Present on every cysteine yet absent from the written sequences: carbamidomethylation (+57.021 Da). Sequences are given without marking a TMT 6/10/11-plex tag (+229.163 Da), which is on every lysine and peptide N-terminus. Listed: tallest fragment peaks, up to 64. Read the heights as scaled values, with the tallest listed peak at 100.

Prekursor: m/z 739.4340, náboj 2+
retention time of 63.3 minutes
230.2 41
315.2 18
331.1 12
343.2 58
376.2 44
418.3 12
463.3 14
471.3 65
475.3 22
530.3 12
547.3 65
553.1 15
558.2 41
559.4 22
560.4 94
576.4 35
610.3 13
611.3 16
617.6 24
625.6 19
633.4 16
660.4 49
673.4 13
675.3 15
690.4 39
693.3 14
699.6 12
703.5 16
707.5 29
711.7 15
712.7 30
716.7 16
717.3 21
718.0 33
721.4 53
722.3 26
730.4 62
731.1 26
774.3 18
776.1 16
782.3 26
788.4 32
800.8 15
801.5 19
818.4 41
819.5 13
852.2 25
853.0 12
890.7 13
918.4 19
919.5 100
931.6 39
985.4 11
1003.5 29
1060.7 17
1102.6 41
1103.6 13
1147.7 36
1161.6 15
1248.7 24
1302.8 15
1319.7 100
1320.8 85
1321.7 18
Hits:
#1 TSEIQSQVK | near certain, 99%
Modified residues: only the fixed ones | Chemical formula: C58[13C]8H114N14[15N]2O21 | Theoretical neutral mass: 1476.8554 Da | Intensity explained: 30% | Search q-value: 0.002 | Source protein: Apolipoprotein A-II (Apoa2, Q6LD55) | Protein positions: 54-62 | Observed mass: 1476.853 Da
Peaks accounted for:
230.2 41 [?]
315.2 18 [?]
331.1 12 [b1]
343.2 58 [?]
376.2 44 [y1]
418.3 12 [b2]
463.3 14 [?]
471.3 65 [?]
475.3 22 [y2]
530.3 12 [?]
547.3 65 [b3]
553.1 15 [?]
558.2 41 [?]
559.4 22 [?]
560.4 94 [?]
576.4 35 [?]
610.3 13 [?]
611.3 16 [?]
617.6 24 [?]
625.6 19 [?]
633.4 16 [?]
660.4 49 [b4]
673.4 13 [y4-NH3]
675.3 15 [?]
690.4 39 [y4]
693.3 14 [?]
699.6 12 [?]
703.5 16 [?]
707.5 29 [?]
711.7 15 [?]
712.7 30 [?]
716.7 16 [?]
717.3 21 [?]
718.0 33 [?]
721.4 53 [?]
722.3 26 [?]
730.4 62 [p-H2O++]
731.1 26 [?]
774.3 18 [?]
776.1 16 [?]
782.3 26 [?]
788.4 32 [b5]
800.8 15 [?]
801.5 19 [?]
818.4 41 [y5]
819.5 13 [y5 iso1]
852.2 25 [?]
853.0 12 [?]
890.7 13 [?]
918.4 19 [?]
919.5 100 [?]
931.6 39 [y6]
985.4 11 [?]
1003.5 29 [b7]
1060.7 17 [y7]
1102.6 41 [b8]
1103.6 13 [b8 iso1]
1147.7 36 [y8]
1161.6 15 [?]
1248.7 24 [?]
1302.8 15 [?]
1319.7 100 [?]
1320.8 85 [?]
1321.7 18 [?]

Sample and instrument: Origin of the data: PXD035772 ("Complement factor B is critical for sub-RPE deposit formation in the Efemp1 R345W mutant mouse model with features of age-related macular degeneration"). The sample under study is from Mus musculus. Proteins were cut into peptides with trypsin. MS/MS on Orbitrap Fusion Lumos, fragmentation by CID. Fragments were measured at unit resolution, so match them within 0.5 m/z.